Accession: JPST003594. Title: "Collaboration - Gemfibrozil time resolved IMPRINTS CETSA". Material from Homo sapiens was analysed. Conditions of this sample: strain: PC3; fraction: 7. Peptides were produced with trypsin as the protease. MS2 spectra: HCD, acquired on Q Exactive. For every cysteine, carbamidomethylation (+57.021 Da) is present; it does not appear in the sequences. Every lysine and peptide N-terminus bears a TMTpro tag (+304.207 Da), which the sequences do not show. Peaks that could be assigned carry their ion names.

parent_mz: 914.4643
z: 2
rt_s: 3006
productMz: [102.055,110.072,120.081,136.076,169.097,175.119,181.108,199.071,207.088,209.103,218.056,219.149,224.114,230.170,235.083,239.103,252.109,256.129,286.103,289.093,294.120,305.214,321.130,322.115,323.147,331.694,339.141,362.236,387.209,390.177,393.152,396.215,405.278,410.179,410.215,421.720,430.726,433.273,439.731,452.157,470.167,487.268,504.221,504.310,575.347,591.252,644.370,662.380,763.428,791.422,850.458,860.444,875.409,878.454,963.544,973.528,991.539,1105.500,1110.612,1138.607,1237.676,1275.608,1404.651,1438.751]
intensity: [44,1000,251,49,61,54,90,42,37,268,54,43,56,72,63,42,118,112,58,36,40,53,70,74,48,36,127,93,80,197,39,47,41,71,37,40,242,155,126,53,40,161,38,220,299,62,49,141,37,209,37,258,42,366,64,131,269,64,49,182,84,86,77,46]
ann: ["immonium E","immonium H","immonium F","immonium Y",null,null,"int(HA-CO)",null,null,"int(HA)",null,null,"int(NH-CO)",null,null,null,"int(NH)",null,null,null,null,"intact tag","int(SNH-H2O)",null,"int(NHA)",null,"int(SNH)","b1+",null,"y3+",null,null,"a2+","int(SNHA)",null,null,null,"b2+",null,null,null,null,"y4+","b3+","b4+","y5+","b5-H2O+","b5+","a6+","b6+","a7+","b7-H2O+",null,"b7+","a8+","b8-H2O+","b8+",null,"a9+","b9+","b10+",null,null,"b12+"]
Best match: GAAASESLFVSNHAY
Conf.: firm
Other contenders: none found
Modifications: only the fixed ones | Elemental formula: C75[13C]7H123N19[15N]2O26 | Mass error: +0.9 ppm | Share of listed intensity explained: 73% | Backbone bonds with an ion: 12 of 14 | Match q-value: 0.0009 | Protein match: Fructose-bisphosphate aldolase A (ALDOA, P04075) | Protein's organism: Homo sapiens | Observed mass: 1826.914 Da | Peptide ends: one end was not made by the enzyme | Order taken from the database: H13-Y15